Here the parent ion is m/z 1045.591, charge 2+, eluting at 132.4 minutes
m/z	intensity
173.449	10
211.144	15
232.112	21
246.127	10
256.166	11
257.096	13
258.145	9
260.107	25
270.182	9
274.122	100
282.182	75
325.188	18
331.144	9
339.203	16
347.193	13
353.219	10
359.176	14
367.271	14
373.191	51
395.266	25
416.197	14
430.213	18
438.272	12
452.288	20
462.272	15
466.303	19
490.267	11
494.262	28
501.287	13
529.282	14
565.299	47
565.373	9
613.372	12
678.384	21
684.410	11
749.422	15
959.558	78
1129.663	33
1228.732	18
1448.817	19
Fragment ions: 211.14 (internal LP), 232.11 (internal C[Carbamidomethyl]V-CO), 246.13 (a2), 256.17 (internal VVG), 258.15 (y2-H2O), 260.11 (internal C[Carbamidomethyl]V), 270.18 (internal VGL), 274.12 (b2), 282.18 (internal PLA), 347.19 (y3), 359.18 (internal C[Carbamidomethyl]VV), 373.19 (b3), 395.27 (internal LPLA), 416.20 (internal C[Carbamidomethyl]VVG), 466.30 (internal PLAIA), 494.26 (y4), 501.29 (a5), 529.28 (b5), 565.30 (y5), 613.37 (internal PLAIAF), 678.38 (y6), 749.42 (y7), 959.56 (y9), 1129.66 (y11), 1228.73 (y12), 1448.82 (y14)
Proposed sequence: IC[Carbamidomethyl]VVGLGYVGLPLAIAFAEK
ID confidence: 99%
Mods: carbamidomethylation on C2
Chemical formula: C99H160N22O25S
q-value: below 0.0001
Species: Fusobacterium nucleatum

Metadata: The sample comes from Fusobacterium nucleatum subsp. nucleatum ATCC 23726. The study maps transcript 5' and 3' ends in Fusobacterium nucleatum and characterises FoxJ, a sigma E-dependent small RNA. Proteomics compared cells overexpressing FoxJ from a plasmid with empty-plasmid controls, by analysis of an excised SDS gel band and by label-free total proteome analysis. Experimental condition: strain: ATCC 23726; material: cells; genome: NZ_CP028109.1. The proteins had been digested by trypsin. Run on Orbitrap Fusion, fragmented with HCD.